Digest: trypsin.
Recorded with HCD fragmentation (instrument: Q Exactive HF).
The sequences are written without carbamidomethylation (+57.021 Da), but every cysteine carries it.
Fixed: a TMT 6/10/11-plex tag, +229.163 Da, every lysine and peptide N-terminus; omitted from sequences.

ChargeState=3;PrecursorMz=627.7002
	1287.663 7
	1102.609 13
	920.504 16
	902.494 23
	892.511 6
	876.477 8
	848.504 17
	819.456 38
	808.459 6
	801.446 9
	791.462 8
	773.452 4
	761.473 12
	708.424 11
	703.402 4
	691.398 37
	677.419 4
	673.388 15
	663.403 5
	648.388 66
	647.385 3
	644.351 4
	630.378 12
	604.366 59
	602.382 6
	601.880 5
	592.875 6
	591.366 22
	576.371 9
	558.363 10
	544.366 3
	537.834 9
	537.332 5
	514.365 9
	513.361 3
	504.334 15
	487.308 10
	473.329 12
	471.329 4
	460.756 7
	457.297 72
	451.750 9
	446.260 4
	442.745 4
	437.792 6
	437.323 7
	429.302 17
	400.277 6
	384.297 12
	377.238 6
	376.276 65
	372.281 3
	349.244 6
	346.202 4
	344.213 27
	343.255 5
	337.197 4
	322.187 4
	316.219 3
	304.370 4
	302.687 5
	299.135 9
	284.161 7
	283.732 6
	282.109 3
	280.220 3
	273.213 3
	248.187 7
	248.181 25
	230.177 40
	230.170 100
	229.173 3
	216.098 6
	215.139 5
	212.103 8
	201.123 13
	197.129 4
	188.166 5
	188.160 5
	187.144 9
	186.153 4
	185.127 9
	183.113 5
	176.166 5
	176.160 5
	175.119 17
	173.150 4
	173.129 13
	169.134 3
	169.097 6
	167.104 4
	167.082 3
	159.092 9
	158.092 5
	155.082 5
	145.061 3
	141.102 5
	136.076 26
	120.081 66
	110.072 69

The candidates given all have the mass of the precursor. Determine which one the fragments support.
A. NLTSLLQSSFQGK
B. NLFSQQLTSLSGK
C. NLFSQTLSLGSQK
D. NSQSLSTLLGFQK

C - NLFSQTLSLGSQK. Looking at matched b and y ions, we get 4 for A, 6 for B, 12 for C and 4 for D.

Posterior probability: 99%
Annotation:
120.081 imm F
145.061 internal-GS
173.129 internal-LS-CO
183.113 internal-LS-H2O
187.144 internal-TL-CO
197.129 internal-TL-H2O
201.123 internal-LS
215.139 internal-TL
216.098 internal-SQ
230.170 cleaved tag
316.219 a1
344.213 b1
376.276 y1
429.302 a2
457.297 b2
487.308 y2-NH3
504.334 y2
576.371 a3
591.366 y3
604.366 b3
630.378 y4-H2O
648.388 y4
663.403 a4
673.388 b4-H2O
691.398 b4
761.473 y5
791.462 a5
801.446 b5-H2O
819.456 b5
848.504 y6
892.511 a6
902.494 b6-H2O
920.504 b6
1102.609 b8-H2O